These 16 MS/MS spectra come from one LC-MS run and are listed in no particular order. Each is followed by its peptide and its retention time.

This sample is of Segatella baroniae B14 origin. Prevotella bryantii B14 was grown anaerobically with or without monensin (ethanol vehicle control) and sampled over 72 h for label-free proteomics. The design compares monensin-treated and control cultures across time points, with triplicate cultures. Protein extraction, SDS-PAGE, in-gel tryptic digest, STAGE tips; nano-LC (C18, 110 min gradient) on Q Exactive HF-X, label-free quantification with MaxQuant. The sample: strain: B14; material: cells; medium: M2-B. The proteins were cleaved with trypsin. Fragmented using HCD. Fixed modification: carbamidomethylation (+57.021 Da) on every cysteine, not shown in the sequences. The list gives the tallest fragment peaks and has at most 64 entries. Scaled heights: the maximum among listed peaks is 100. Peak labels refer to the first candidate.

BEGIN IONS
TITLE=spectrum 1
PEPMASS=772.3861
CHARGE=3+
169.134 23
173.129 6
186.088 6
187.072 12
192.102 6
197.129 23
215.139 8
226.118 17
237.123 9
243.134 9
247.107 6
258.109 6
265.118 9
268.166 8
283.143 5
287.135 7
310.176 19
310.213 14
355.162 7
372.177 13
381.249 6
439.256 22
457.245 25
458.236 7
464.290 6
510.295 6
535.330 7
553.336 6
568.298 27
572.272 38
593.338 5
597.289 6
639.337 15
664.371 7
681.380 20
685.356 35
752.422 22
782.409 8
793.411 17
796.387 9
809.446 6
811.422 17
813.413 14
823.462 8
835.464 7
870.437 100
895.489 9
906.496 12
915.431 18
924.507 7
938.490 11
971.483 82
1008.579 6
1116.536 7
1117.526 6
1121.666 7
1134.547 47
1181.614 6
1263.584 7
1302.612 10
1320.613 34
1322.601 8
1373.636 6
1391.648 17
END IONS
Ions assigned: 870.437 y7, 971.483 y8, 1134.547 y9, 572.272 y4, 685.356 y5, 1320.613 y11, 568.298 PVLEE internal, 457.245 y3, 197.129 PV internal, 169.134 PV-CO internal, 439.256 PVLE internal, 681.380 PVLEEL internal, 310.176 y2, 226.118 b3-H2O, 811.422 b8, 1391.648 y12, 793.411 b8-H2O, 813.413 y6, 310.213 PVL internal, 372.177 LEE internal, 906.496 b9-H2O, 187.072 GE internal, 1302.612 y11-H2O, 265.118 YT internal, 243.134 LE internal, 237.123 YT-CO internal, 796.387 y6-NH3, 268.166 APV internal, 215.139 LE-CO internal, 535.330 b6-H2O, 1263.584 y10, 924.507 b9, 664.371 b7-H2O, 287.135 TGQ internal, 1116.536 y9-H2O, 1373.636 y12-H2O, 258.109 AGE internal, 1117.526 y9-NH3, 381.249 APVL internal, 186.088 GQ internal, 1181.614 b12, 247.107 YT-H2O internal, 553.336 b6
Interpretation: ATAPVLEELAGEYTGQIDFYK
Conf.: 99%
Eluted at 84.0 min

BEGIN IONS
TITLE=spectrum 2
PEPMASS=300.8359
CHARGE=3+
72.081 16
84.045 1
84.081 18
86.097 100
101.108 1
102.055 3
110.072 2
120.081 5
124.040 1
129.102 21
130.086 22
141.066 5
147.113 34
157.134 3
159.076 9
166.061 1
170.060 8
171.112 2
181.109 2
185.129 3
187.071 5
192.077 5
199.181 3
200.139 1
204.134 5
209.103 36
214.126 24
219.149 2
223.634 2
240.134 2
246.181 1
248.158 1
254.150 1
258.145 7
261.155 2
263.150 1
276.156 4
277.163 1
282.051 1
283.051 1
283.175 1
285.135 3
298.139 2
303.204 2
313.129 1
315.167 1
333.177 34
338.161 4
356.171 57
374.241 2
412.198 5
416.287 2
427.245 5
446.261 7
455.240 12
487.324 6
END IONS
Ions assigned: 86.097 immonium L/I, 356.171 b3, 209.103 b2, 147.113 y1, 333.177 y3, 130.086 y1-NH3, 129.102 y1-H2O, 84.081 immonium K-NH3, 72.081 immonium V, 455.240 b4, 159.076 GE-CO internal, 258.145 y2-H2O, 446.261 y4, 187.071 GE internal, 120.081 immonium F, 427.245 a4, 276.156 y2, 338.161 b3-H2O, 285.135 HF internal, 102.055 immonium E, 181.109 a2, 110.072 immonium H, 171.112 LG internal, 223.634 y4++, 101.108 immonium K, 315.167 y3-H2O, 84.045 immonium E-H2O
Interpretation: AHFVLGEK
Conf.: 99%
Eluted at 38.8 min

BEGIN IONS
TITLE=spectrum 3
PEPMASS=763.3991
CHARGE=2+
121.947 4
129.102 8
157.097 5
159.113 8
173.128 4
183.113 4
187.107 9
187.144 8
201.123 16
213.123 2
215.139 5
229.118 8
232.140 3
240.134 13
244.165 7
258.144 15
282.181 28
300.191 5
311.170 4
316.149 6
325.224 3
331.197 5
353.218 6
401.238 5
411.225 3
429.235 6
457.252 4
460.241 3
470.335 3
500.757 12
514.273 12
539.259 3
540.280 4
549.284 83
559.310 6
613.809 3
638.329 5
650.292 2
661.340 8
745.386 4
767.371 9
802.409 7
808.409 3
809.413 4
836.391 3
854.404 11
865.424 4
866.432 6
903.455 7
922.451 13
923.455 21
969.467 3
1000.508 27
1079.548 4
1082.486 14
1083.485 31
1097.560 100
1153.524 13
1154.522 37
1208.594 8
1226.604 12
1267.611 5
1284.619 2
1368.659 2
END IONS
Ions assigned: 1097.560 y10, 549.284 y10++, 282.181 b3-H2O, 1000.508 y9, 201.123 b2, 1226.604 y11, 500.757 y9++, 187.107 SV internal, 229.118 VE internal, 159.113 SV-CO internal, 129.102 y1-H2O, 1208.594 y11-H2O, 802.409 y7, 903.455 y8, 244.165 y2, 559.310 y5, 429.235 b4, 316.149 SVE internal, 331.197 y3, 401.238 a4, 300.191 b3, 638.329 PPTGWV internal, 183.113 b2-H2O, 173.128 a2, 1079.548 y10-H2O, 540.280 y10-H2O++, 745.386 y6, 460.241 y4, 613.809 y11++, 539.259 PPTGW internal, 411.225 b4-H2O
Interpretation: LSVEPPTGWVESPK
Conf.: 99%
Probable second peptide in the scan: GVTIACGGFFGPQGR [z=2] - 157.097 b2, 232.140 y2, 258.144 b3, 457.252 y4, 514.273 y5, 661.340 y6, 808.409 y7, 865.424 y8, 922.451 y9, 1082.486 y10, 1153.524 y11
Eluted at 64.2 min

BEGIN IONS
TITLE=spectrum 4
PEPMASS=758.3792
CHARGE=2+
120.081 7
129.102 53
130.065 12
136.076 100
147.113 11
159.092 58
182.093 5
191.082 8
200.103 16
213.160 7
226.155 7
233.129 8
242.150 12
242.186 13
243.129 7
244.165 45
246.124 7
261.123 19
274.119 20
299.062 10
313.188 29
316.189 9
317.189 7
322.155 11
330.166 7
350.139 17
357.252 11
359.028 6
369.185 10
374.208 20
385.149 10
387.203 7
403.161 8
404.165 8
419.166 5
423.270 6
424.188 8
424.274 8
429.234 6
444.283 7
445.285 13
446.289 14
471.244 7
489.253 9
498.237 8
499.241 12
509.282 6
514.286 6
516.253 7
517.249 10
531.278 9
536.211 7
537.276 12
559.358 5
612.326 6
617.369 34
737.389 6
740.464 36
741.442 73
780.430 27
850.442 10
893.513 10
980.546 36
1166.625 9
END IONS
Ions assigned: 136.076 immonium Y, 159.092 immonium W, 129.102 y1-H2O, 244.165 y2, 980.546 y8, 617.369 y5, 780.430 y6, 374.208 IYP internal, 350.139 b3, 357.252 y3, 147.113 y1, 893.513 y7, 1166.625 y9, 424.188 YPY internal, 226.155 y2-H2O, 387.203 WSI internal, 536.211 b4
Interpretation: ADYWSIYPYLPK
Conf.: 99%
Eluted at 80.1 min

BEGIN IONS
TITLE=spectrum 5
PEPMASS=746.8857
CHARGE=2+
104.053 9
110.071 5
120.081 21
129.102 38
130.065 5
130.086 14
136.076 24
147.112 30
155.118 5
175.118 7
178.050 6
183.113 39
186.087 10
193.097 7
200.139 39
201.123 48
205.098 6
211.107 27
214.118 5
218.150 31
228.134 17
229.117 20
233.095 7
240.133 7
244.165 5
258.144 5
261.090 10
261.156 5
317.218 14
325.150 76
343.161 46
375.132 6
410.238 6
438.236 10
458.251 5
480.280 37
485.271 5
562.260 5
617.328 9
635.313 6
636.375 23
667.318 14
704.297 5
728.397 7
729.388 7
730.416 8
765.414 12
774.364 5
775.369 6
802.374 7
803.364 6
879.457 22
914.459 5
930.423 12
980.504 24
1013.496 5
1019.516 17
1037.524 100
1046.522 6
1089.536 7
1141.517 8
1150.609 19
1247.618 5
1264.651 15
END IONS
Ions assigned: 1037.524 y10, 325.150 b3-H2O, 201.123 a2, 343.161 b3, 200.139 y2-H2O, 129.102 y1-H2O, 480.280 y4, 218.150 y2, 147.112 y1, 211.107 b2-H2O, 136.076 immonium Y, 980.504 y9, 636.375 y6, 879.457 y8, 229.117 b2, 1150.609 y11, 228.134 NL internal, 1019.516 y10-H2O, 1264.651 y12, 130.086 y1-NH3, 317.218 y3, 765.414 y7, 438.236 b4-H2O, 214.118 VN internal, 1247.618 y12-NH3, 1013.496 b10
Interpretation: EVNLGTNEGVYVAK
Conf.: 99%
Eluted at 54.1 min

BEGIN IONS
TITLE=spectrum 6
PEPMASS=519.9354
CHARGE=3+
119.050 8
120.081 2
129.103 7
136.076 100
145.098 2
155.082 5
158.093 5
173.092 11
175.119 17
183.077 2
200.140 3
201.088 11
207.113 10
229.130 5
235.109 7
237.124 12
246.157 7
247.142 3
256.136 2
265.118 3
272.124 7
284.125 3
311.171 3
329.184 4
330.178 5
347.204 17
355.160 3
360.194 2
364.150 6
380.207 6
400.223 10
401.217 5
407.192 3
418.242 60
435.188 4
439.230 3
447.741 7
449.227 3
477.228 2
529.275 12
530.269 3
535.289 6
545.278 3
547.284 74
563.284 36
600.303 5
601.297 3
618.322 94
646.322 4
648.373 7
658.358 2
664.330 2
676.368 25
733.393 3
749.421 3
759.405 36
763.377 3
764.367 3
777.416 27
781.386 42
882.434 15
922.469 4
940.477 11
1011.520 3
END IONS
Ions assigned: 136.076 immonium Y, 618.322 y6, 547.284 y5, 418.242 y4, 781.386 y7, 563.284 b5, 759.405 b7-H2O, 777.416 b7, 676.368 b6, 175.119 y1, 347.204 y3, 882.434 y8, 529.275 y5-H2O, 237.124 TY-CO internal, 173.092 AT internal, 201.088 AE internal, 940.477 b8, 207.113 AY-CO internal, 400.223 b4, 235.109 AY internal, 246.157 y2, 272.124 AEA internal, 648.373 a6, 535.289 a5, 364.150 EAY internal, 380.207 b7-H2O++, 330.178 y3-NH3, 229.130 y2-NH3, 158.093 y1-NH3, 401.217 y4-NH3, 155.082 AT-H2O internal, 922.469 b8-H2O, 435.188 AEAY internal, 329.184 b3, 749.421 a7, 311.171 b3-H2O, 1011.520 b9, 601.297 y6-NH3, 545.278 b5-H2O, 763.377 y7-H2O, 200.140 b2, 265.118 TY internal, 183.077 AE-H2O internal, 658.358 b6-H2O, 145.098 AT-CO internal
Interpretation: KAEAYLTYAEATAR
Conf.: 99%
Eluted at 51.5 min

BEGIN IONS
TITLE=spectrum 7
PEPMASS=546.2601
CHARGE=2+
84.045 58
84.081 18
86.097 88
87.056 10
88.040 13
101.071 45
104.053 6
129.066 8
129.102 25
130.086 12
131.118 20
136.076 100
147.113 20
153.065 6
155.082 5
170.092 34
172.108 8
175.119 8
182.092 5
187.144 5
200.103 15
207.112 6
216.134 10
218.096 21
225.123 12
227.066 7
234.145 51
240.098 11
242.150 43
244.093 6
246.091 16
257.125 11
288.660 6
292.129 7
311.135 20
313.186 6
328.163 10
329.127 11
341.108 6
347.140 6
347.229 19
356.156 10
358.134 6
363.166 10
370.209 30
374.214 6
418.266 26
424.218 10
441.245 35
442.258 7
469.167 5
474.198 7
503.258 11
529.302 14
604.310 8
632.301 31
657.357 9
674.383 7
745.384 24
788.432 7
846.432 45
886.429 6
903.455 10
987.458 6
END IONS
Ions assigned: 86.097 immonium L/I, 84.045 immonium E-H2O, 101.071 immonium Q, 846.432 y7, 632.301 y5, 745.384 y6, 218.096 a2, 246.091 b2, 329.127 b3-H2O, 503.258 y4, 87.056 a1, 175.119 y1, 104.053 immonium M, 374.214 y3, 347.140 b3
Interpretation: NMTIEEQAR
Conf.: 99%
Probable second peptide in the scan: IQQAYQDNQQALSK [z=3] - 147.113 y1, 234.145 y2, 242.150 b2, 347.229 y3, 370.209 b3, 418.266 y4, 441.245 b4, 604.310 b5, 674.383 y6, 788.432 y7, 903.455 y8
Eluted at 36.4 min

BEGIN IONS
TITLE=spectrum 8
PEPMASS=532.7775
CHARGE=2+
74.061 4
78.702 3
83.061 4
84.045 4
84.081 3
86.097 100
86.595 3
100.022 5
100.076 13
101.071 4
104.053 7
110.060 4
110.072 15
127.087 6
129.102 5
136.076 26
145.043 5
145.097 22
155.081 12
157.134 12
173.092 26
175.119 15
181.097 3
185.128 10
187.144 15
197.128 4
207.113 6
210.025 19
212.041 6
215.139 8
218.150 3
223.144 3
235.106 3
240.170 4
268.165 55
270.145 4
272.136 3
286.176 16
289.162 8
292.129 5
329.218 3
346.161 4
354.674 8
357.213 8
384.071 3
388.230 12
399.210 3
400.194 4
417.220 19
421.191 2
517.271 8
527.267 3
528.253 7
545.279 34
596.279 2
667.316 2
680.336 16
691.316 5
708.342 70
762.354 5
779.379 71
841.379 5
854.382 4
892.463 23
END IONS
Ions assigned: 86.097 immonium L/I, 779.379 y6, 708.342 y5, 268.165 b3-H2O, 545.279 y4, 173.092 b2, 136.076 immonium Y, 892.463 y7, 145.097 a2, 417.220 y3, 286.176 b3, 187.144 TL-CO internal, 175.119 y1, 157.134 LA-CO internal, 155.081 b2-H2O, 185.128 LA internal, 289.162 y2, 354.674 y5++, 215.139 TL internal, 357.213 b4, 528.253 y4-NH3, 207.113 AY-CO internal, 762.354 y6-NH3, 292.129 YQ internal, 691.316 y5-NH3, 74.061 immonium T, 400.194 y3-NH3, 346.161 y5-NH3++, 101.071 immonium Q, 197.128 TL-H2O internal, 84.045 immonium Q-NH3, 399.210 y3-H2O, 527.267 y4-H2O, 272.136 y2-NH3, 329.218 a4, 235.106 AY internal
Interpretation: ATLAYQQNR
Conf.: 99%
Eluted at 32.4 min

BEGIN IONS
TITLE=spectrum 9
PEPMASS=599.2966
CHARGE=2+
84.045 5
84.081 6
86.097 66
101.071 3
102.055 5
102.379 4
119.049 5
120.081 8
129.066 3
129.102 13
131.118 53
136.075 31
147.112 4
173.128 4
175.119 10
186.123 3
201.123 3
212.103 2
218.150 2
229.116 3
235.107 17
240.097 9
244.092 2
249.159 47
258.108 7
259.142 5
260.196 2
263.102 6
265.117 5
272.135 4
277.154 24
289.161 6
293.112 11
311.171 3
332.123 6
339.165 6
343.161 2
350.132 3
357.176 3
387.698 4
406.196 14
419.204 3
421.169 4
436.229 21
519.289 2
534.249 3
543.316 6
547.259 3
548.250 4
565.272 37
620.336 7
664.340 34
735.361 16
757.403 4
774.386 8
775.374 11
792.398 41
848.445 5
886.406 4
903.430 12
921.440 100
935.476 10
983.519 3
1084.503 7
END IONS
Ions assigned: 86.097 immonium L/I, 235.107 a2, 735.361 y7, 175.119 y1, 935.476 y9, 120.081 immonium F, 620.336 y6, 332.123 b3-H2O, 263.102 b2, 848.445 y8, 350.132 b3, 519.289 y5
Interpretation: DFSIDTSSGIR
Conf.: 90%
Eluted at 55.8 min

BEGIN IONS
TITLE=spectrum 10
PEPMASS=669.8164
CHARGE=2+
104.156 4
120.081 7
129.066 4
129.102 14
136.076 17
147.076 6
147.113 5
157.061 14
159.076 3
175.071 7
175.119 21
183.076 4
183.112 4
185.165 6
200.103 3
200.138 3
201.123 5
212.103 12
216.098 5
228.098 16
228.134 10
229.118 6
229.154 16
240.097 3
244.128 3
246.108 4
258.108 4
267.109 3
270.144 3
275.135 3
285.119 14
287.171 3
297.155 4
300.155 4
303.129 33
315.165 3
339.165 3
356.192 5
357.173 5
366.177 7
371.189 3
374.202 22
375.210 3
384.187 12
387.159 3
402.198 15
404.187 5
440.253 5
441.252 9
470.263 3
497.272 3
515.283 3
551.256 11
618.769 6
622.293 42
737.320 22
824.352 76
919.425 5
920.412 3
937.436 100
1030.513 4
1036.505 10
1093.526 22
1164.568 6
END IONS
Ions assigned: 937.436 y8, 824.352 y7, 622.293 y5, 303.129 b4, 737.320 y6, 374.202 a5, 1093.526 y10, 175.119 y1, 228.098 b3-H2O, 402.198 b5, 285.119 b4-H2O, 157.061 b2-H2O, 384.187 b5-H2O, 551.256 y4, 1036.505 y9, 228.134 AGV internal, 120.081 immonium F, 175.071 b2, 147.076 a2, 1164.568 y11, 201.123 LS internal, 919.425 y8-H2O, 216.098 SAG internal, 404.187 y3, 129.066 AG internal, 246.108 b3, 183.112 LS-H2O internal, 315.165 SAGV internal, 387.159 y3-NH3, 159.076 SA internal, 920.412 y8-NH3, 497.272 b6-H2O, 515.283 b6, 275.135 a4
Interpretation: SSAGVLSDAFNDR
Conf.: 99%
Eluted at 57.4 min

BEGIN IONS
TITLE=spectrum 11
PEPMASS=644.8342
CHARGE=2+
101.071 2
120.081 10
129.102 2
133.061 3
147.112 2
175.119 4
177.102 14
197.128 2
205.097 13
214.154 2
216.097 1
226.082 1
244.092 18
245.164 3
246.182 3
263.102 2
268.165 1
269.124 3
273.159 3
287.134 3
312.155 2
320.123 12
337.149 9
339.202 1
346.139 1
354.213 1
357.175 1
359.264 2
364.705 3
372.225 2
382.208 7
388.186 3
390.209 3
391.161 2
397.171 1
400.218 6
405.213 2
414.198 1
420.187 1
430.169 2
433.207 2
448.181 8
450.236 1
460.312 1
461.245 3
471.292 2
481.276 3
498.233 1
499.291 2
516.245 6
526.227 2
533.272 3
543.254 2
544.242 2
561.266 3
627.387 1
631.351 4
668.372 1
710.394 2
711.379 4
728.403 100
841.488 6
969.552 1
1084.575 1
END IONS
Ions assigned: 728.403 y7, 244.092 DQ internal, 177.102 a2, 205.097 b2, 320.123 b3, 120.081 immonium F, 448.181 b4, 400.218 LASQ internal, 841.488 y8, 711.379 y7-NH3, 175.119 y1, 631.351 y6, 461.245 y4, 364.705 y7++, 533.272 a5, 561.266 b5, 287.134 ASQ internal, 390.209 y3, 269.124 ASQ-H2O internal, 101.071 immonium Q, 263.102 FD internal, 544.242 b5-NH3, 543.254 b5-H2O, 430.169 b4-H2O, 710.394 y7-H2O, 391.161 FDQ internal, 268.165 IPG internal, 969.552 y9, 339.202 QIP internal, 1084.575 y10, 216.097 SQ internal, 357.175 DQI internal, 420.187 a4
Interpretation: GFDQIPGLASQR
Conf.: 99%
Eluted at 60.0 min

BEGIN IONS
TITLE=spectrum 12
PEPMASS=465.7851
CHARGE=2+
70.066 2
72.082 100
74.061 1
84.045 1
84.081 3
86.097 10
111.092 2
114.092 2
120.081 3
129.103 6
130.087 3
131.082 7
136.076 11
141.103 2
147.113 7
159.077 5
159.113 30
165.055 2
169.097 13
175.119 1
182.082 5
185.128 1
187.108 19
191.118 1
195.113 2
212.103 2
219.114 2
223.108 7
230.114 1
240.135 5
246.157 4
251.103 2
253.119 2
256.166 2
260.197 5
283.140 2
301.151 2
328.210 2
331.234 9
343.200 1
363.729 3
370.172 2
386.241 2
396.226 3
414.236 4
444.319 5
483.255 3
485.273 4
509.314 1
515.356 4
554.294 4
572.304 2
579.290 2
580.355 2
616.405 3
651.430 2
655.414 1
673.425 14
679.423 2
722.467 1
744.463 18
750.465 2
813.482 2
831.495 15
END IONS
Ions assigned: 72.082 immonium V, 159.113 a2, 187.108 b2, 744.463 y8, 831.495 y9, 673.425 y7, 169.097 b2-H2O, 86.097 immonium L/I, 331.234 y3, 147.113 y1, 131.082 SA-CO internal, 129.103 y1-H2O, 159.077 SA internal, 444.319 y4, 260.197 y2, 240.135 b3-H2O, 515.356 y5, 84.081 immonium K-NH3, 616.405 y6, 363.729 y8-H2O++, 130.087 y1-NH3, 301.151 AGTA internal, 813.482 y9-H2O, 212.103 AGT-H2O internal, 328.210 y7-H2O++, 256.166 ALA internal, 230.114 AGT internal, 655.414 y7-H2O, 343.200 GTAL internal, 74.061 immonium T, 185.128 AL internal
Interpretation: VSAGTALALK
Conf.: 99%
Eluted at 47.4 min

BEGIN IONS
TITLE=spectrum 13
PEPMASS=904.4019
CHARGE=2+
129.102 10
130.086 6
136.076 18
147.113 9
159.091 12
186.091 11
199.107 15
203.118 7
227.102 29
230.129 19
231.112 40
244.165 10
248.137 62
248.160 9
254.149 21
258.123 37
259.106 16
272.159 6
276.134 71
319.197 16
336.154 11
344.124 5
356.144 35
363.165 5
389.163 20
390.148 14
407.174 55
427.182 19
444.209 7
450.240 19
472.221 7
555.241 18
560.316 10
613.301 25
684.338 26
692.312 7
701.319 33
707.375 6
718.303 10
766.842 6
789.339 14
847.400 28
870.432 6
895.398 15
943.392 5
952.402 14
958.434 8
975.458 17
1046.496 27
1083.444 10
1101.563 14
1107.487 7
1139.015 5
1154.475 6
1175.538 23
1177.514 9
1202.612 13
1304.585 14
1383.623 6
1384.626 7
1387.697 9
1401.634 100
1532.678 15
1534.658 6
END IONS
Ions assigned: 1401.634 y12, 276.134 b2, 248.137 a2, 407.174 b3, 258.123 b2-H2O, 356.144 PEE internal, 701.319 y12++, 227.102 PE internal, 847.400 y7, 1046.496 y9, 684.338 y6, 613.301 y5, 1175.538 y10, 389.163 b3-H2O, 450.240 y4, 427.182 PEEA internal, 136.076 immonium Y, 555.241 PEEAQ internal, 975.458 y8, 319.197 y3, 259.106 b2-NH3, 1532.678 y13, 199.107 PE-CO internal, 895.398 precursor-H2O++, 1304.585 y11, 390.148 b3-NH3, 129.102 y1-H2O, 718.303 PEEAQY internal, 147.113 y1, 248.160 y2, 958.434 y8-NH3, 692.312 y12-H2O++, 1384.626 y12-H2O isotope, 1383.623 y12-H2O, 766.842 y13++, 130.086 y1-NH3, 363.165 AQY internal, 943.392 b8-H2O
Interpretation: QFMPEEAQYAYMATK
Conf.: 99%
Probable second peptide in the scan: FSWGQTGNQEISNIAR [z=2] - 560.316 y5, 1101.563 y10, 1202.612 y11, 1387.697 y13
Eluted at 63.8 min

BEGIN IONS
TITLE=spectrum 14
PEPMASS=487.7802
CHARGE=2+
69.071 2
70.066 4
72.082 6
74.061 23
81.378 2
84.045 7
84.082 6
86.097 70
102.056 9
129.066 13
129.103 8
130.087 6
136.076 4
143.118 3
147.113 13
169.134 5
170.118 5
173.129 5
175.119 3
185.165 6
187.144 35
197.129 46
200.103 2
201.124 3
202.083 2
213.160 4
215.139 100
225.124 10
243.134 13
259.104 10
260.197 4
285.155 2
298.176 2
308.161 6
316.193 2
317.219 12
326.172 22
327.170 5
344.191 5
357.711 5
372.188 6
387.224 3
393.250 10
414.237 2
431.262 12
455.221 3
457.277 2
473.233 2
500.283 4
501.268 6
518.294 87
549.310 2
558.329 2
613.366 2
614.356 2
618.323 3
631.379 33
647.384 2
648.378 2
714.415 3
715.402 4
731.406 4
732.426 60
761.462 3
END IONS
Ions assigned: 215.139 a2, 518.294 y5, 86.097 immonium L/I, 732.426 y7, 631.379 y6, 74.061 immonium T, 326.172 b3-H2O, 243.134 b2, 147.113 y1, 317.219 y3, 431.262 y4, 259.104 SNG internal, 225.124 b2-H2O, 102.056 a1, 129.103 y1-H2O, 84.045 immonium E-H2O, 501.268 y5-NH3, 130.087 y1-NH3, 372.188 LSNG internal, 84.082 immonium K-NH3, 173.129 LS-CO internal, 357.711 y7-H2O++, 260.197 y2, 715.402 y7-NH3, 500.283 y5-H2O, 714.415 y7-H2O, 201.124 LS internal, 414.237 y4-NH3, 613.366 y6-H2O, 285.155 NGL internal, 614.356 y6-NH3, 202.083 SN internal, 316.193 y6++
Interpretation: EITLSNGLK
Conf.: 99%
Eluted at 49.6 min

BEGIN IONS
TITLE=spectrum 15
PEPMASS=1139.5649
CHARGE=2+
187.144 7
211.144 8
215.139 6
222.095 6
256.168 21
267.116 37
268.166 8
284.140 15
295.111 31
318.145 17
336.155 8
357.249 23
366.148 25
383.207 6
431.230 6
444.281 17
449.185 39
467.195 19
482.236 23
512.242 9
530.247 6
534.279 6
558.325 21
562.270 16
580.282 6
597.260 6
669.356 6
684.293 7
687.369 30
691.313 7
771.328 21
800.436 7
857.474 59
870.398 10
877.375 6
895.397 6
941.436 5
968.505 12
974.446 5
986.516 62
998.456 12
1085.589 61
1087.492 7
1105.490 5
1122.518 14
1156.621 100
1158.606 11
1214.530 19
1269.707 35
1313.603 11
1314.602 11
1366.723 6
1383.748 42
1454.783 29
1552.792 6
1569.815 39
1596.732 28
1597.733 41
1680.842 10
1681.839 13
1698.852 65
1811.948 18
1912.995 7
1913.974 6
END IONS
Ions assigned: 1156.621 y11, 1698.852 y16, 986.516 y9, 1085.589 y10, 857.474 y8, 1383.748 y13, 449.185 b4-H2O, 1569.815 y15, 267.116 a2, 1269.707 y12, 295.111 b2, 687.369 y6, 1454.783 y14, 366.148 b3, 357.249 y3, 558.325 y5, 467.195 b4, 1811.948 y17, 318.145 YAT-H2O internal, 444.281 y4, 562.270 b5-H2O, 1122.518 b10, 1681.839 y16-NH3, 968.505 y9-H2O, 1680.842 y16-H2O, 211.144 PI internal, 336.155 YAT internal, 1912.995 y18, 187.144 TI-CO internal, 691.313 b6-H2O, 877.375 b8-H2O, 1552.792 y15-NH3, 1366.723 y13-NH3, 669.356 y6-H2O, 580.282 b5, 215.139 TI internal, 1105.490 b10-NH3
Interpretation: MYATIEDANLAVEGIENSPIK
Conf.: 99%
Eluted at 77.5 min

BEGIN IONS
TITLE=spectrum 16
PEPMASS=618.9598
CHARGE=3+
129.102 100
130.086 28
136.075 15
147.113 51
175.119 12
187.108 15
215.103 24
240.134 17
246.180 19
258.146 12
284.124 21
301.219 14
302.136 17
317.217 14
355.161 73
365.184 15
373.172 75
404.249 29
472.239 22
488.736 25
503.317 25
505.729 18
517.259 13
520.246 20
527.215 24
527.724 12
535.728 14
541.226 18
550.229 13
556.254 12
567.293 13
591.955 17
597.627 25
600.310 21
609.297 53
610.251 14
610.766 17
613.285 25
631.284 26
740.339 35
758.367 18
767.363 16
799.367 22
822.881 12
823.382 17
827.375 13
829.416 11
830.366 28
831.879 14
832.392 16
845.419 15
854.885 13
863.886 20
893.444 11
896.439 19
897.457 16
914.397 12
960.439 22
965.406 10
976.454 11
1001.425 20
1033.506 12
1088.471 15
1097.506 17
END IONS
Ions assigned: 129.102 y1-H2O, 147.113 y1, 130.086 y1-NH3, 631.284 y5, 613.285 precursor-NH3+++, 597.627 precursor-CH4SO+++, 527.215 b5-NH3, 960.439 y8, 799.367 y14++, 863.886 y15++, 758.367 b7, 505.729 b9++, 1097.506 y9, 240.134 b2-H2O, 767.363 y14-CH4SO++, 365.184 y3, 845.419 y7, 854.885 b15++, 1033.506 y9-CH4SO, 258.146 b2, 556.254 b10++
Interpretation: KEGNDTLHDTIHEM[Oxidation]AK
Conf.: 99%
Eluted at 30.2 min